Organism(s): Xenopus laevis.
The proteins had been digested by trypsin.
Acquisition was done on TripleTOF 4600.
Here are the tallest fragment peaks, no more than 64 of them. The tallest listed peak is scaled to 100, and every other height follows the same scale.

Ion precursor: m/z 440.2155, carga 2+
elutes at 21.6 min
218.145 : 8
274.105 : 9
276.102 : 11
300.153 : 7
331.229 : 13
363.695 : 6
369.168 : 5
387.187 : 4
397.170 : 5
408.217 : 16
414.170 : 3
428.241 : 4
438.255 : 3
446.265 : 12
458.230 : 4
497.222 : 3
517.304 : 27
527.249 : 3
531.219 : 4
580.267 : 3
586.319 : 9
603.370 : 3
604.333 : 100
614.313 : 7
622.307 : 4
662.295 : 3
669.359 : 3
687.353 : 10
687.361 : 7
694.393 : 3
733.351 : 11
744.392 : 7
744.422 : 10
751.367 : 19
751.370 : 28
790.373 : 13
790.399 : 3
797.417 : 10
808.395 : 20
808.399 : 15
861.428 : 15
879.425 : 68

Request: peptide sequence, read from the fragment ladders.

Since the precursor at m/z 440.2155 has charge 2+, its neutral mass is 878.416 Da.

y series, reading in from the C-terminus, initial value water plus a proton (19.018):
y? 331.229: +312.211 = possibly R + R
y? 446.265: +115.036 = D
y? 517.304: +71.039 = A
y? 604.333: +87.029 = S
y? 751.367: +147.034 = M(+15.99)
y? 808.395: +57.028 = G
Whole peptide (MH+) minus the last y ion: 71.03 = A

Stepping through the b ions from the N-terminus, beginning from a proton (1.007):
b? 276.102: +275.095 = a gap, perhaps M(+15.99) + Q
b? 662.295: +386.193 = a gap, not read here
What is left from the last b ion to MH+ less water: 199.12 = a gap, perhaps A + K

Joining the ladders at b 662.295 and y 331.229: 113.09 = L/I

Putting the steps together: AGM(+15.99)SADL[gap 199.12]. This is not a full sequence. L = Leu or Ile.

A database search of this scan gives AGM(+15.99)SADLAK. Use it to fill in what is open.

199.12 = AK (calculated 199.132)
The peptide's calculated mass is 878.417 Da.

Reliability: 0.99
Interpreted peaks:
274.11 SAD internal
276.10 b3
331.23 y3
387.19 SADL internal
408.22 prec-CH4SO++
446.27 y4
517.30 y5
586.32 y6-H2O
604.33 y6
662.30 b7
733.35 y7-H2O
744.39 y8-CH4SO
751.37 y7
790.37 y8-H2O
808.40 y8
879.43 prec